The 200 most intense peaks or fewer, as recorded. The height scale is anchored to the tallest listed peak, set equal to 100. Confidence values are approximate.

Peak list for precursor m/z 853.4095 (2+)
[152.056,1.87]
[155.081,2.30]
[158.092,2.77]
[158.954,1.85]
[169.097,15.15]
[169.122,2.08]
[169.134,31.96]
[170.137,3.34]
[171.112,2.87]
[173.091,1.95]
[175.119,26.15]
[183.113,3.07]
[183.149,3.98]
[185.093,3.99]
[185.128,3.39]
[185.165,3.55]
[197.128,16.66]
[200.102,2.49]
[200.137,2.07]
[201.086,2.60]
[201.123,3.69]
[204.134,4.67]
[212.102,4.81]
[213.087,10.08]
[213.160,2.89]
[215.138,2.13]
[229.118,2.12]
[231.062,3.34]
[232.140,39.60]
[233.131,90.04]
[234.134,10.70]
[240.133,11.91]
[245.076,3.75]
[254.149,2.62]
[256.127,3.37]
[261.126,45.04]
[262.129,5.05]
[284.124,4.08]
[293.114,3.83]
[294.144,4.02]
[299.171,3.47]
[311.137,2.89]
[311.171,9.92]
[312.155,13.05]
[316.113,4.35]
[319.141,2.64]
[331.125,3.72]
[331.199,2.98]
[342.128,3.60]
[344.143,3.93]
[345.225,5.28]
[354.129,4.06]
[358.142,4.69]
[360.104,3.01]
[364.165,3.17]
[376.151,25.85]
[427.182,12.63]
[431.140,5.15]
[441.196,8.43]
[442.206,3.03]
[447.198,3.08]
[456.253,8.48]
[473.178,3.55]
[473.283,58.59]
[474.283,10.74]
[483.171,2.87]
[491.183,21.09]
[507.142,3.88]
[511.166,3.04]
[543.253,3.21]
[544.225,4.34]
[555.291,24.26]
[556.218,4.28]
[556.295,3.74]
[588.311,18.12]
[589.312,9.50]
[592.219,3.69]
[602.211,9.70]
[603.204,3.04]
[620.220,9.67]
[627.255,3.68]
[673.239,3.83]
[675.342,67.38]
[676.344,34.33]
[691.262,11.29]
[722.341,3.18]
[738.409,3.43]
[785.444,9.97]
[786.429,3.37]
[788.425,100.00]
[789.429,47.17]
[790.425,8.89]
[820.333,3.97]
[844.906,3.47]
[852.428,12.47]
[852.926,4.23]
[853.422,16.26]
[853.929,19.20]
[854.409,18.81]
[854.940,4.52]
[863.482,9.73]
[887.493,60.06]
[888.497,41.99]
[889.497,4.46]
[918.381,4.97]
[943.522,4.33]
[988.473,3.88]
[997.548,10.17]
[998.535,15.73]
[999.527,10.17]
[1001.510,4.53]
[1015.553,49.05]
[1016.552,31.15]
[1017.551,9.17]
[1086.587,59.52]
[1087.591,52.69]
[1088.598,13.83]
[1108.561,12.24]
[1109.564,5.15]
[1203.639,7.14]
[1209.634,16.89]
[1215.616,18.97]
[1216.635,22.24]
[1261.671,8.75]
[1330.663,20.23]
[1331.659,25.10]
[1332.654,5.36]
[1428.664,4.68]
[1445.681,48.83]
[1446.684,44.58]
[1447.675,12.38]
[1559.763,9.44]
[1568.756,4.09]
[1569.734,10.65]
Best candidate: M(+15.99)LDDEAQVLSDQIGR (99%)
Elemental formula: C69H116N20O28S
Calculated monoisotopic mass: 1704.7989 Da
Mass error: +3.3 ppm
Explained intensity: 74%
Backbone bonds with an ion: 13 of 14
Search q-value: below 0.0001
Taxon: Ruegeria pomeroyi
Neutral mass: 1704.804 Da
Order not fixed by the main ion series: M1-L2
Peaks accounted for: y7 at 788.425; a2 at 233.131; y6 at 675.342; y8 at 887.493; y10 at 1086.587; y4 at 473.283; y10 isotope at 1087.591; y9 at 1015.553; y13 at 1445.681; y7 isotope at 789.429; b2 at 261.126; y13 isotope at 1446.684; y8 isotope at 888.497; y2 at 232.140; y6 isotope at 676.344; y9 isotope at 1016.552; y1 at 175.119; b3 at 376.151; y12 isotope at 1331.659; b4 at 491.183; y12 at 1330.663; y11 at 1215.616; y5 at 588.311; b2-CH4SO at 197.128; y9-NH3 at 998.535; y10 2nd isotope at 1088.598; b3-CH4SO at 312.155; b4-CH4SO at 427.182; b6 at 691.262; y4 isotope at 474.283; a2 isotope at 234.134; y9-H2O at 997.548; b5-H2O at 602.211; b5 at 620.220; y5 isotope at 589.312; y9 2nd isotope at 1017.551; y7 2nd isotope at 790.425; y4-NH3 at 456.253; y12 2nd isotope at 1332.654; y3 at 345.225; internal-DDEA at 431.140; b2 isotope at 262.129; b8 at 918.381; b3-H2O at 358.142; y13-NH3 at 1428.664; y8 2nd isotope at 889.497; internal-DEA at 316.113; internal-LDD at 344.143; b6-H2O at 673.239; internal-DE at 245.076; internal-SDQ at 331.125; internal-LS at 201.123; internal-VL-CO at 185.165; b4-H2O at 473.178; precursor-NH3++ at 844.906; internal-AQV at 299.171; internal-DD at 231.062; internal-LS-H2O at 183.113; internal-DDE at 360.104; internal-VL at 213.160; internal-IG at 171.112; y1-NH3 at 158.092; internal-EA at 201.086; internal-AQ at 200.102; internal-LD at 229.118; internal-EA-CO at 173.091

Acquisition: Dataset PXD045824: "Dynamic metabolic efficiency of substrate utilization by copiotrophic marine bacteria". Species in the dataset: Alteromonas macleodii and Ruegeria pomeroyi DSS-3. The sample: strain: DSS-3; material: cells; medium: acetate. The proteins had been digested by trypsin. Recorded on Orbitrap Fusion.